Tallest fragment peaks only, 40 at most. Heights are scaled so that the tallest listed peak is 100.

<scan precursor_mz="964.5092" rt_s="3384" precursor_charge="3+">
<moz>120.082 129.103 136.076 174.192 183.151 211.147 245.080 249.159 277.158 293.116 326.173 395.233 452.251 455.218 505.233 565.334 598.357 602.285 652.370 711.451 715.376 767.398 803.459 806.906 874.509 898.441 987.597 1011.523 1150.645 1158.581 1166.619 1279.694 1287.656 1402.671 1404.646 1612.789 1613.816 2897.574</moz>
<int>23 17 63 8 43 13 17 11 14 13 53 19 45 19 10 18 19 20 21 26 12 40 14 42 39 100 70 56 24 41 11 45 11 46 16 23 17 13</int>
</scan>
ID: AKGLEVLYLYEPIDEFIMDSIGTFK
Assignment confidence: 99%
PTMs: none
Theoretical neutral mass: 2890.4714 Da
Precursor error: +11.9 ppm
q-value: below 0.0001
Order taken from the database: A1-V6, P12-I13, T23-K25
What each peak is:
* 898.441 = y8
* 987.597 = b9
* 136.076 = Imm-Y
* 1011.523 = y9
* 326.173 = int PID
* 1402.671 = y12
* 452.251 = y4
* 1279.694 = b11
* 183.151 = int PI-CO
* 806.906 = y14^2
* 1158.581 = y10
* 767.398 = y7
* 874.509 = b8
* 711.451 = b7
* 1150.645 = b10
* 1612.789 = y14
* 120.082 = Imm-F
* 652.370 = y6
* 602.285 = int PIDEF
* 395.233 = y3
* 455.218 = int EPID
* 598.357 = b6
* 565.334 = y5
* 245.080 = int DE
* 129.103 = y1-H2O
* 277.158 = y2-NH3
* 293.116 = int YE
* 211.147 = int PI
* 1287.656 = y11
* 505.233 = int IDEF

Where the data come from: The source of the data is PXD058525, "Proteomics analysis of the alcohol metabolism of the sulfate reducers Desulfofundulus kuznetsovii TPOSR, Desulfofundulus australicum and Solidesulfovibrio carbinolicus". Recorded for this sample: material: cells; genotype: wild type; treatment: electron donor: methanol; dose: 20 mM; medium: sulfate basal medium with cobalt and vitamin B12; time: mid-exponential phase. Protease used: trypsin. The instrument was Orbitrap Exploris 480, and the fragmentation method was HCD.